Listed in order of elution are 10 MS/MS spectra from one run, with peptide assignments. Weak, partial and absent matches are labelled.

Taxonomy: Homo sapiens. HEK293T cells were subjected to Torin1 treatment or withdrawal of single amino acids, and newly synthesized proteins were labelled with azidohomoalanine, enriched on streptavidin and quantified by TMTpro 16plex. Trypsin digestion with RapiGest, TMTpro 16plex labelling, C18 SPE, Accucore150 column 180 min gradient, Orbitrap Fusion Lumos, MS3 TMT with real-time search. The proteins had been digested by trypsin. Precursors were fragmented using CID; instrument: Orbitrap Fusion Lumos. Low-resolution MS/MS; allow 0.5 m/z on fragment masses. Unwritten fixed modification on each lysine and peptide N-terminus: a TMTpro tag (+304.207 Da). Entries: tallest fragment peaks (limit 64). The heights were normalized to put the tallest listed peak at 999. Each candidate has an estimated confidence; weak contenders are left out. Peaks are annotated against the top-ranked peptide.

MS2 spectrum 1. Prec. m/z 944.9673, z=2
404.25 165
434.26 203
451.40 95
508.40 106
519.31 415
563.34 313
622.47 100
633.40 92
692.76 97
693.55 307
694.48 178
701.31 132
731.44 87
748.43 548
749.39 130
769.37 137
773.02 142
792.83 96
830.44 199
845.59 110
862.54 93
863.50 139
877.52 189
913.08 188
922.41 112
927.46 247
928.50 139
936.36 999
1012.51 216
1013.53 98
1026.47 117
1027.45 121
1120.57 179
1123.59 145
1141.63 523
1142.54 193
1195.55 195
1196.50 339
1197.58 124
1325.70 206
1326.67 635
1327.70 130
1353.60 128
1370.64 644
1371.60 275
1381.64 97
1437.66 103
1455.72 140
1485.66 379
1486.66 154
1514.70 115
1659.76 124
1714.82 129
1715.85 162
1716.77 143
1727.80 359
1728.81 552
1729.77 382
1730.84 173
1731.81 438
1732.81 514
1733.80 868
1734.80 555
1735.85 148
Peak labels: prec-H2O²⁺ (936.36) | y11 (1370.64) | b4 (748.43) | y9 (1141.63) | b2 (519.31) | y12 (1485.66) | y11 iso1 (1371.60) | y8 (1012.51) | y9 iso1 (1142.54) | b5 (877.52) | b7 (1120.57) | b1 (404.25) | b12 iso1 (1715.85) | y12 iso1 (1486.66) | y9-H2O (1123.59) | y6 (769.37) | b9²⁺ (701.31) | b4 iso1 (749.39) | b12 (1714.82) | y11-NH3 (1353.60) | b10 (1514.70) | y8 iso1 (1013.53) | b3 (633.40) | b4-NH3 (731.44)
Best match: VDNDENEH(ox)QLSLR, probability 70%; else anything else, probability 30%

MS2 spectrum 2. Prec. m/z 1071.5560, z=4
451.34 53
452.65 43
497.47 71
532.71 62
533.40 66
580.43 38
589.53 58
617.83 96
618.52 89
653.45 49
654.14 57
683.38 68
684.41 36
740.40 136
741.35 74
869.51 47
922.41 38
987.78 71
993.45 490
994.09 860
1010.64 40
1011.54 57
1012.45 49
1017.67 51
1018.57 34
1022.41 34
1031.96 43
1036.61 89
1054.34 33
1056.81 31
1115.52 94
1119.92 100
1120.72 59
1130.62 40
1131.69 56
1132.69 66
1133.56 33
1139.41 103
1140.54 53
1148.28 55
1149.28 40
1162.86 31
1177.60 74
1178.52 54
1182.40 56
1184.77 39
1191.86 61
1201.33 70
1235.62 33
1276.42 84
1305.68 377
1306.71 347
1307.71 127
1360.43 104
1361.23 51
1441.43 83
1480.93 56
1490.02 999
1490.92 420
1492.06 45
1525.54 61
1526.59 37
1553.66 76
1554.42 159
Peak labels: none
Best match: unassigned

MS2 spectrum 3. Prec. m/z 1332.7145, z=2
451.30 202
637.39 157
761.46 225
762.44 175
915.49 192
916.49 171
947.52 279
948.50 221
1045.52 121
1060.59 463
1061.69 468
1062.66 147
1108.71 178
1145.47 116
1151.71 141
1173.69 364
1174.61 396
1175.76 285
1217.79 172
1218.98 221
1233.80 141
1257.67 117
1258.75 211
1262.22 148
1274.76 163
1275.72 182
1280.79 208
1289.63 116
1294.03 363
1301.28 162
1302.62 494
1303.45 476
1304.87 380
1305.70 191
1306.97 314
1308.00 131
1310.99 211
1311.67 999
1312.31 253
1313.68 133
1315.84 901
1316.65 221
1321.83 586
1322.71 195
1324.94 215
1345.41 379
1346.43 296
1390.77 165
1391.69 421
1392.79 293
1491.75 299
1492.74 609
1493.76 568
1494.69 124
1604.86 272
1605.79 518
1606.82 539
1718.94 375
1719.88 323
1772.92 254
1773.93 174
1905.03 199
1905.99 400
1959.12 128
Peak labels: b6 (1060.59) | b7 (1173.69) | y11 (1491.75) | b5 (947.52) | y12 (1604.86) | b4 (761.46) | y1 (451.30) | y10 (1390.77) | b8 (1274.76) | y2 (637.39) | b8-NH3 (1257.67) | y7 (1145.47)
Best match: INTQWLLTSGTTEANAWK + a sodium ion in place of a proton (+21.982 Da) (site open), probability 40%; else anything else, probability 60%

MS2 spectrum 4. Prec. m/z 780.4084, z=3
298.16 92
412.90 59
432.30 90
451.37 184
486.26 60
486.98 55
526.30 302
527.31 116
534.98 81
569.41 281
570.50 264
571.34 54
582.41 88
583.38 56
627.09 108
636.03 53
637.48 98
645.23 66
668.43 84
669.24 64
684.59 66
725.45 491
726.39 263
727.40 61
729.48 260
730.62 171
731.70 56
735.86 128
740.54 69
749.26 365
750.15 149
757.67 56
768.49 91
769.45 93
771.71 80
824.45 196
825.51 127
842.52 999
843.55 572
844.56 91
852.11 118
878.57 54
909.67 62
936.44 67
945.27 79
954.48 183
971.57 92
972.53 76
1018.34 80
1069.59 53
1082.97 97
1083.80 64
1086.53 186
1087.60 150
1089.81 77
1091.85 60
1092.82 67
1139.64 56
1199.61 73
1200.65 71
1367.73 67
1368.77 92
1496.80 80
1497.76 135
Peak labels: b4 (842.52) | b4 iso1 (843.55) | y6 (725.45) | y13²⁺ (749.26) | y4 (569.41) | y6 iso1 (726.39) | b3 (729.48) | y7 (824.45) | y9 (1086.53) | b14²⁺ or y8-NH3 (954.48) | y9 iso1 (1087.60) | b8²⁺ or y11-H2O²⁺ (627.09) | b16²⁺ (1082.97) | y8 (971.57) | y3 (432.30) | b2 (582.41) | y5 (668.43) | y9-H2O²⁺ or b6²⁺ (534.98) | b15²⁺ (1018.34) | y13 (1496.80) | y10 (1199.61) | b9 (1367.73) | b9²⁺ (684.59) | y8²⁺ (486.26) | y7²⁺ (412.90) | b7 (1139.64) | y11²⁺ (636.03) | y9-NH3 (1069.59)
Best match: YNFLPEALDFVGVHQER picked at isotope +1, probability 95%

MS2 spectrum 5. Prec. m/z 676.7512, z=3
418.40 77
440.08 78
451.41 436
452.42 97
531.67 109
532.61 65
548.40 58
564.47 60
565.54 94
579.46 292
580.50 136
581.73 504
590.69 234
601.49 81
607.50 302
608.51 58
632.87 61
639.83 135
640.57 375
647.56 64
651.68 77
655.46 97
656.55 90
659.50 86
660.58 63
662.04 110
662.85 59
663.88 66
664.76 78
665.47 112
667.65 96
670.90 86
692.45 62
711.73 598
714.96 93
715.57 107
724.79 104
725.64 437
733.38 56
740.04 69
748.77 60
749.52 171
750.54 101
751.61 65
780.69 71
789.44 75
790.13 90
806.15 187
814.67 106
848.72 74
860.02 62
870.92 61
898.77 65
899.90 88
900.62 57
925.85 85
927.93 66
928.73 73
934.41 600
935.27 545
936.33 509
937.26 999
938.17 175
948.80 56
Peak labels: b8-H2O²⁺ (581.73) | y1 (451.41) | y2 (579.46) | b8²⁺ (590.69) | y4 (749.52) | y2 iso1 (580.50) | b9²⁺ (639.83) | y4 iso1 (750.54) | y1 iso1 (452.42) | b10-H2O²⁺ (659.50) | y5 (848.72) | y3 (692.45)
Best match: TFLLVDSVVGIQK picked at isotope +1, probability 65%; else anything else, probability 35%

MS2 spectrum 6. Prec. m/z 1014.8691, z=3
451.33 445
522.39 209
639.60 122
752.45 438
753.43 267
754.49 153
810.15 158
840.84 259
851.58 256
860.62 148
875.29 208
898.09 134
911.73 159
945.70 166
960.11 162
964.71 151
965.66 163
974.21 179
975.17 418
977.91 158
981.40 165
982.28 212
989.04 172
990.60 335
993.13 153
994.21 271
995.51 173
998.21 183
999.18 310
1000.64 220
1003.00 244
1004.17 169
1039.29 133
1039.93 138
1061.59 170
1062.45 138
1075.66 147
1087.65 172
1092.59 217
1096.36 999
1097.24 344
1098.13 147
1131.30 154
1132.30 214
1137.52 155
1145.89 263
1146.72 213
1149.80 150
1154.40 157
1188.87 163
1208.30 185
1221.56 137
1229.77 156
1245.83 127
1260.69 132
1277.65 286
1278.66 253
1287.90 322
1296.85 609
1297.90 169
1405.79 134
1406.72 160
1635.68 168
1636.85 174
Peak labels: b17²⁺ (1096.36) | y1 (451.33) | y4 (752.45) | b15²⁺ (975.17) | b7 (990.60) | y4 iso1 (753.43) | b18²⁺ (1145.89) | y5 (851.58) | y7 (1092.59) | y2 (522.39) | b8 (1061.59) | y9 (1406.72) | b14²⁺ (911.73) | y6 (964.71) | y7-NH3 or y16-NH3²⁺ (1075.66) | b8 iso1 (1062.45) | b11 (1405.79)
Best match: LALSSVDASEQTEWQQLVDDAK picked at isotope +1, probability 98%

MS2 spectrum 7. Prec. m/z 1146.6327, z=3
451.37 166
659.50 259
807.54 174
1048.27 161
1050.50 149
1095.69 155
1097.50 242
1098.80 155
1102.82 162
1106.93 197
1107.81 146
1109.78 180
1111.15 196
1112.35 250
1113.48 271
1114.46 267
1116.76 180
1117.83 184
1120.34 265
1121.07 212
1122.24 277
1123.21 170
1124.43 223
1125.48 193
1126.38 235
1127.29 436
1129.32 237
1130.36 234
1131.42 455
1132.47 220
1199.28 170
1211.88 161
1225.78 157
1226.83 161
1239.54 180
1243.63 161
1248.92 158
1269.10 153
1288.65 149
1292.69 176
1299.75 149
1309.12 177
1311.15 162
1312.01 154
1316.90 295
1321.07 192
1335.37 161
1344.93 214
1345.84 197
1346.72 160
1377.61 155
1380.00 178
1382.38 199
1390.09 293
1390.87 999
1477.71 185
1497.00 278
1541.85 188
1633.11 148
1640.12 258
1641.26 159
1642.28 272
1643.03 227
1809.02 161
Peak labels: b4 (659.50) | b8 (1097.50) | y14 (1541.85) | y25²⁺ (1292.69) | y24-H2O²⁺ (1226.83) | y17 (1809.02) | b10 (1225.78) | b20²⁺ (1095.69)
Best match: AAPDPVLEAGPVAHGPLPVPLVLDN(deam)GSFQVR, probability 25%; else anything else, probability 75%

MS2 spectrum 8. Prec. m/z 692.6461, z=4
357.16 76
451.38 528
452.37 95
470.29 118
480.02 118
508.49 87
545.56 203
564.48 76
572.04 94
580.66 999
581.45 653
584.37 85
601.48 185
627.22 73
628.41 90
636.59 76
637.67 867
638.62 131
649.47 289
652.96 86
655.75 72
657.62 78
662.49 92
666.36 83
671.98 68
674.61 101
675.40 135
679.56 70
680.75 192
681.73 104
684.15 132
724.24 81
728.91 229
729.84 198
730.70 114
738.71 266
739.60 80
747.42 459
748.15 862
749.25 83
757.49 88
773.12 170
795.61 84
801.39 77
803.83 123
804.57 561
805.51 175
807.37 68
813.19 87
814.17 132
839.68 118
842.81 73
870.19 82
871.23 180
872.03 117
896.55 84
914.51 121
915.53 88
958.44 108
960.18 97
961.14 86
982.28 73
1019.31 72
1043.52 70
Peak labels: y2 (580.66) | b10²⁺ (637.67) | b5 (804.57) | y1 (451.38) | y10²⁺ (747.42) | b5 iso1 (805.51) | y12²⁺ (839.68) | b7 (958.44) | y1 iso1 (452.37) | b3 (662.49) | y15²⁺ (982.28)
Best match: ILMAAPGMAIPPFIMNTLEK picked at isotope +1, probability 85%; else anything else, probability 15%

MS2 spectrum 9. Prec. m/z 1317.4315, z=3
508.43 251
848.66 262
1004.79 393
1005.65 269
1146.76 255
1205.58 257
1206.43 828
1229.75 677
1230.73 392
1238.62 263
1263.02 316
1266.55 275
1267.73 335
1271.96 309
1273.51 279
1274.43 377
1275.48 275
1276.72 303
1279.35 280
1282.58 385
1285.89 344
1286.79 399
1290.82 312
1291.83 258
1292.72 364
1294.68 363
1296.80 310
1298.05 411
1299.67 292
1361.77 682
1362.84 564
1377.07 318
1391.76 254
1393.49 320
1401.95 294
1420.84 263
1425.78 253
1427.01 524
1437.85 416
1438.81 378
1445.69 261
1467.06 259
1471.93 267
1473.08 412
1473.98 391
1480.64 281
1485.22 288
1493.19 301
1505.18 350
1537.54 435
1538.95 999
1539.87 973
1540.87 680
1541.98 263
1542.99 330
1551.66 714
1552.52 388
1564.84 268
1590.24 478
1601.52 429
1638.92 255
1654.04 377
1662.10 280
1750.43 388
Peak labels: b13 (1538.95) | b13 iso1 (1539.87) | y10 (1361.77) | b10 (1229.75) | y10 iso1 (1362.84) | y25²⁺ (1473.08) | b8 (1004.79) | b10 iso1 (1230.73) | y31²⁺ (1750.43) | b23²⁺ (1294.68) | b25²⁺ (1401.95) | b8 iso1 (1005.65) | y5 (848.66) | y20²⁺ (1205.58) | y8 (1146.76) | b12 (1425.78) | y2 (508.43)
Best match: GSGLLGSQPQPVIPASVIPEELISQAQVVLQGK picked at isotope +2, probability 30%; else GSGLLGSQ(deam)PQPVIPASVIPEELISQAQVVLQGK picked at isotope +1, probability 30%; else GSGLLGSQPQ(deam)PVIPASVIPEELISQAQVVLQGK picked at isotope +1, probability 20%; else GSGLLGSQPQPVIPASVIPEELISQ(deam)AQVVLQGK picked at isotope +1, probability 10%
A deamidated peptide is hard to tell from a heavier isotope of the unmodified one.

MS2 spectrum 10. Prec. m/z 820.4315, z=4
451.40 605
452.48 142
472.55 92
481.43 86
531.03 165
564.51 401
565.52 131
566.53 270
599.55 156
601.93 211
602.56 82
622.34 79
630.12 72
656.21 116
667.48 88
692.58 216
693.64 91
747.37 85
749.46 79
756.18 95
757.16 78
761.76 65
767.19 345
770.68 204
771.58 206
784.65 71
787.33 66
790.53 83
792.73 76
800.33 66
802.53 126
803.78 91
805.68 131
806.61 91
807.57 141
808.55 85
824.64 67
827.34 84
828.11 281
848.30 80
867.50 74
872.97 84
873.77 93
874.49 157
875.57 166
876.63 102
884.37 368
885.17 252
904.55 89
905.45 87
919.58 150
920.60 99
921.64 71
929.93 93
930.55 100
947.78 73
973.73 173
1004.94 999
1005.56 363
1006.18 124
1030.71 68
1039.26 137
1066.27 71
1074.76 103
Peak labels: y4 (564.51) | y13²⁺ (767.19) | y17²⁺ (973.73) | y18²⁺ (1039.26) | y4 iso1 (565.52) | y19²⁺ (1074.76) | y16²⁺ (929.93) | y7 (904.55) | b4 (747.37) | y15²⁺ (872.97) | y6 (790.53) | b13²⁺ (824.64)
Best match: EAIETIVAAMSNLVPPVELANPENQFR + a sodium ion in place of a proton (+21.982 Da) (site open), probability 40%; else anything else, probability 60%